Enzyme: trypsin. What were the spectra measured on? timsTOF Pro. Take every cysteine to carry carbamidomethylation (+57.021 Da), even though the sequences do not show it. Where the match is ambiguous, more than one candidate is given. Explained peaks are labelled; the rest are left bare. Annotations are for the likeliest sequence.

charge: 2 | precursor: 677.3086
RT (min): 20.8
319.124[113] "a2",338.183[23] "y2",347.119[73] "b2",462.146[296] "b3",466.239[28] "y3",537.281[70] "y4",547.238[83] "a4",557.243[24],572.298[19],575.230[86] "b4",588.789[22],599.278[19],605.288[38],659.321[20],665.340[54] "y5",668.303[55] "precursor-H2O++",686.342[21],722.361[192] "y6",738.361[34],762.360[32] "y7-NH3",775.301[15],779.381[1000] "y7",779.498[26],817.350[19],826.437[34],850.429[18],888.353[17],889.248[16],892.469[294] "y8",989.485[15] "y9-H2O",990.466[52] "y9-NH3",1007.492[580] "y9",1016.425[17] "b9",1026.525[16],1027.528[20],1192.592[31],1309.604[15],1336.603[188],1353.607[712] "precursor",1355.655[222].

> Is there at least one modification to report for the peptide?
No modification to report.

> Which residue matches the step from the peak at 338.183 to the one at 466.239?
The spacing of 128.056 matches glutamine (Q), whose residue mass is 128.059.

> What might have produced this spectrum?
CWDIGGQAQYR
Assignment confidence: 99%
Not ruled out: none close

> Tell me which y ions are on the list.
y2, y3, y4, y5, y6, y7, y8 and y9.

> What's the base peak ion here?
At m/z 779.381 the ion is y7, which denotes the last 7 residues (GGQAQYR), charge 1+.